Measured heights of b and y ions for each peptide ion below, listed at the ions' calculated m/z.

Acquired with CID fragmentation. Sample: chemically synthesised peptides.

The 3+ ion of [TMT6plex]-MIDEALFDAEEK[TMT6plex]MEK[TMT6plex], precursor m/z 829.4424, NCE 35
361.211 122 b1
376.276 341 y1
474.295 256 b2
497.312 171 y4²⁺
505.318 61 y2
561.833 158 y5²⁺
589.322 463 b3
626.355 183 y6²⁺
636.359 134 y3
661.873 853 y7²⁺
718.364 134 b4
719.387 195 y8²⁺
789.401 268 b5
792.921 244 y9²⁺
849.463 110 y10²⁺
884.981 146 y11²⁺
902.485 158 b6
925.984 110 b12²⁺
949.503 548 y12²⁺
991.504 61 b13²⁺
993.617 73 y4
1007.016 195 y13²⁺
1049.554 73 b7
1056.026 280 b14²⁺
1063.558 292 y14²⁺
1122.659 49 y5
1164.581 999 b8
1235.618 49 b9
1251.702 12 y6
1322.739 37 y7
1364.661 49 b10
1437.766 37 y8
1493.703 37 b11
1584.834 12 y9

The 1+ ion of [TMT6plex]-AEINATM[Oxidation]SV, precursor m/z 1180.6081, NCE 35
430.250 380 b2
543.334 490 b3
638.281 30 y6
657.377 659 b4
728.414 919 b5
751.365 30 y7
829.462 999 b6
880.408 10 y8
976.497 659 b7
1063.529 699 b8

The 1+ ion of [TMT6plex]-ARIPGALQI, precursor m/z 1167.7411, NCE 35
373.245 10 y3
457.308 549 b2
501.303 10 y5
570.393 340 b3
598.356 440 y6
667.445 10 b4
711.440 180 y7
724.467 140 b5
795.504 100 b6
867.541 110 y8
908.588 390 b7
1036.646 999 b8

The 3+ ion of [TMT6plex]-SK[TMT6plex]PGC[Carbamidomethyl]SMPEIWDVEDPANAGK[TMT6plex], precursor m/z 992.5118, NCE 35
376.276 30 y1
433.297 100 y2
494.786 10 b5²⁺
504.334 70 y3
603.822 110 b7²⁺
715.859 10 y11²⁺
771.513 20 b3
786.467 999 y6
885.449 20 y14²⁺
901.494 210 y7
923.965 370 b12²⁺
950.969 10 y15²⁺
973.499 140 b13²⁺
1030.537 220 y8
1075.597 20 b6
1129.605 150 y9
1144.061 10 b16²⁺
1151.538 20 y19²⁺
1179.579 60 b17²⁺
1206.638 150 b7
1244.632 130 y10
1272.119 100 b19²⁺
1430.711 110 y11
1432.733 70 b9
1543.795 20 y12
1545.817 50 b10
1731.896 10 b11
1769.891 30 y14
1846.923 10 b12

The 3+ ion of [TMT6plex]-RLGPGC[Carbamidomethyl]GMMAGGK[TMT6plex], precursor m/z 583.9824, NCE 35
188.642 20 y1²⁺
245.663 20 y3²⁺
250.181 10 b2²⁺
278.692 10 b3²⁺
281.182 30 y4²⁺
327.218 100 b4²⁺
346.702 50 y5²⁺
355.729 60 b5²⁺
376.276 360 y1
386.271 60 b1
412.222 30 y6²⁺
433.297 200 y2
435.745 80 b6²⁺
440.733 10 y7²⁺
464.255 280 b7²⁺
490.319 759 y3
499.355 150 b2
520.748 50 y8²⁺
529.775 529 b8²⁺
549.259 190 y9²⁺
556.377 330 b3
561.356 999 y4
595.296 549 b9²⁺
597.785 110 y10²⁺
626.296 190 y11²⁺
630.814 609 b10²⁺
653.430 120 b4
659.325 190 b11²⁺
682.838 40 y12²⁺
687.836 160 b12²⁺
692.396 390 y5
710.451 80 b5
823.437 70 y6
870.482 30 b6
880.458 60 y7
927.503 40 b7
1058.544 70 b8
1097.510 10 y9
1189.584 30 b9

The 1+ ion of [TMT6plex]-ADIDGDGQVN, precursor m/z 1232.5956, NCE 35
416.234 50 b2
529.318 20 b3
644.345 240 b4
701.367 20 b5
704.285 20 y7
816.394 330 b6
817.369 10 y8
873.415 30 b7
1001.474 709 b8
1100.542 999 b9

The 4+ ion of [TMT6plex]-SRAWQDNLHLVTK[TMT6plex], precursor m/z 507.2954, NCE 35
345.242 10 y4²⁺
376.276 100 y1
413.771 30 y5²⁺
432.921 20 y9³⁺
446.569 999 b9³⁺
470.313 20 y6²⁺
477.323 480 y2
484.263 649 b10³⁺
487.256 130 b6²⁺
494.947 50 y10³⁺
517.286 180 b11³⁺
518.626 20 y11³⁺
527.335 30 y7²⁺
544.340 50 b3
550.969 70 b12³⁺
570.660 10 y12³⁺
576.392 380 y3
600.820 390 b8²⁺
669.349 280 b9²⁺
689.476 110 y4
725.891 50 b10²⁺

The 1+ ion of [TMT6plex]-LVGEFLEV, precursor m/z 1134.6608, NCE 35
343.254 50 b1
442.323 130 b2
499.344 60 b3
628.387 410 b4
775.455 559 b5
792.414 20 y7
888.539 659 b6
1017.582 999 b7

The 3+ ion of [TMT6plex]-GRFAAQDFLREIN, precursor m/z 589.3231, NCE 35
222.150 31 b2²⁺
295.684 20 b3²⁺
322.690 31 y5²⁺
331.203 20 b4²⁺
366.721 41 b5²⁺
375.187 20 y3
430.751 61 b6²⁺
488.264 999 b7²⁺
531.289 41 y4
553.285 20 y9²⁺
561.798 122 b8²⁺
618.340 184 b9²⁺
644.373 153 y5
661.398 20 b4
696.391 20 b10²⁺
732.435 31 b5
740.389 20 y12²⁺
760.912 51 b11²⁺
791.441 285 y6
817.454 61 b12²⁺
860.494 10 b6
906.468 51 y7
975.521 10 b7
1034.526 10 y8

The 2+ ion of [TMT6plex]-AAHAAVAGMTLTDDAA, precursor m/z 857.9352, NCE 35
301.207 20 b1
372.244 30 b2
439.756 120 b8²⁺
492.194 30 y5
505.276 80 b9²⁺
509.303 60 b3
555.800 210 b10²⁺
580.340 100 b4
605.278 50 y6
612.342 60 b11²⁺
651.378 160 b5
662.866 140 b12²⁺
672.317 130 y14²⁺
706.325 70 y7
707.835 50 y15²⁺
720.379 260 b13²⁺
750.446 430 b6
777.893 889 b14²⁺
813.411 999 b15²⁺
821.483 310 b7
837.366 40 y8
878.505 70 b8
894.387 30 y9
965.424 110 y10
1009.545 250 b9
1064.493 30 y11
1110.593 100 b10
1135.530 30 y12
1206.567 40 y13
1223.677 70 b11
1343.626 20 y14
1414.663 10 y15

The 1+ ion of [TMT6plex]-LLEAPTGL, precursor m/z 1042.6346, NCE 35
343.254 140 b1
387.224 30 y4
456.338 230 b2
458.261 20 y5
585.381 899 b3
656.418 999 b4
700.388 20 y7
753.471 40 b5
854.518 130 b6
911.540 140 b7

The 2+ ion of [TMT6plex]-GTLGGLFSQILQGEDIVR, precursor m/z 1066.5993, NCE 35
387.271 639 y3
388.239 410 b2
501.323 370 b3
502.298 430 y4
558.345 420 b4
615.366 679 b5
631.341 70 y5
688.362 599 y6
728.450 999 b6
816.421 320 y7
872.983 20 y16²⁺
875.519 839 b7
929.505 919 y8
962.551 400 b8
1042.589 509 y9
1090.609 889 b9
1170.648 260 y10
1203.693 999 b10
1257.680 969 y11
1316.778 739 b11
1404.748 899 y12
1444.836 529 b12
1501.858 70 b13
1517.832 170 y13
1574.854 340 y14
1630.900 260 b14
1631.875 879 y15
1744.959 280 y16
1745.927 769 b15
1846.007 100 y17
1859.011 100 b16
1958.080 300 b17

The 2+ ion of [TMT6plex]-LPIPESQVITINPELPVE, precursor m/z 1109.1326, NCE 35
344.182 130 y3
457.266 40 y4
553.391 90 b3
650.444 50 b4
683.361 390 y6
779.486 30 b5
797.404 999 y7
910.488 30 y8
994.577 20 b7
1011.536 170 y9
1093.646 20 b8
1124.620 40 y10
1206.729 310 b9
1307.777 60 b10
1420.861 949 b11
1534.904 539 b12
1664.874 50 y15
1761.000 30 b14
1874.084 400 b15
1875.011 400 y17